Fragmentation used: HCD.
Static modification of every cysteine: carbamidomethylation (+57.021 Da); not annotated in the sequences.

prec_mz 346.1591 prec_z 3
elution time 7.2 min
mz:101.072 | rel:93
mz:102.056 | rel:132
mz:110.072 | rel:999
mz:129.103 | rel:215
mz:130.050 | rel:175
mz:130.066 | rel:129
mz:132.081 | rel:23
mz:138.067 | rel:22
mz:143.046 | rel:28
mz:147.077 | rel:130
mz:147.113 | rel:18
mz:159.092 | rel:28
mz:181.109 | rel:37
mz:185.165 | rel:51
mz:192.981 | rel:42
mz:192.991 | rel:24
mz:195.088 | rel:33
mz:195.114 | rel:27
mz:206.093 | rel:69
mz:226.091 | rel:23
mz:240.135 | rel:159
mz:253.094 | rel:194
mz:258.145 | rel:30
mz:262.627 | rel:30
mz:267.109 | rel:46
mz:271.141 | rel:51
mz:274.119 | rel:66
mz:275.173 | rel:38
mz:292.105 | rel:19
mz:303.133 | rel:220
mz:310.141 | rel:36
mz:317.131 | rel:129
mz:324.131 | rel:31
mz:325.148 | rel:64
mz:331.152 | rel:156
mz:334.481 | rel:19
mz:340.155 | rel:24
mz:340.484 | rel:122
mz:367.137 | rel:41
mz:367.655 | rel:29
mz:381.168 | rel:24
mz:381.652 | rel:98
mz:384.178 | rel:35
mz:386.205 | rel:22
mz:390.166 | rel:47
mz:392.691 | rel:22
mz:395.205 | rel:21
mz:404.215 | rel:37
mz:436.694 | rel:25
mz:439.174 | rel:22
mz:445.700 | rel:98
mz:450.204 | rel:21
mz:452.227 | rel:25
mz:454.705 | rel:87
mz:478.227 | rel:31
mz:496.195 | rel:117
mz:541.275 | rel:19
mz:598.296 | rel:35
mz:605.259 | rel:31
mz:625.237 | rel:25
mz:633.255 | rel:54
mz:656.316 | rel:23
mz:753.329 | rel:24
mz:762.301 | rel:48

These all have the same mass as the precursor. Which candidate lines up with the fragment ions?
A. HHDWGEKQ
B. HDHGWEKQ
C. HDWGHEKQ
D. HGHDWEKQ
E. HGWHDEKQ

HDWGHEKQ, choice C.

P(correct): 99%
Assigned peaks: 147.077 [y1 +Q], 275.173 [y2 +K], 404.215 [y3 +E], 541.275 [y4 +H], 271.141 [y4^2], 598.296 [y5 +G], 392.691 [y6^2 +W], 450.204 [y7^2 +D], 253.094 [b2 +HD], 439.174 [b3 +W], 496.195 [b4 +G], 633.255 [b5 +H], 317.131 [b5^2], 762.301 [b6 +E], 381.652 [b6^2], 445.700 [b7^2 +K], 130.050 [y1-NH3], 258.145 [y2-NH3], 386.205 [y3-H2O], 262.627 [y4-NH3^2], 384.178 [y6-NH3^2], 436.694 [b7-H2O^2], 605.259 [a5], 340.155 [precursor-H2O^3], 340.484 [precursor-NH3^3], 195.088 [int GH], 267.109 [int HE], 324.131 [int GHE], 381.168 [int WGH], 395.205 [int HEK], 452.227 [int GHEK], 101.072 [Imm-Q], 102.056 [Imm-E], 110.072 [Imm-H], 159.092 [Imm-W]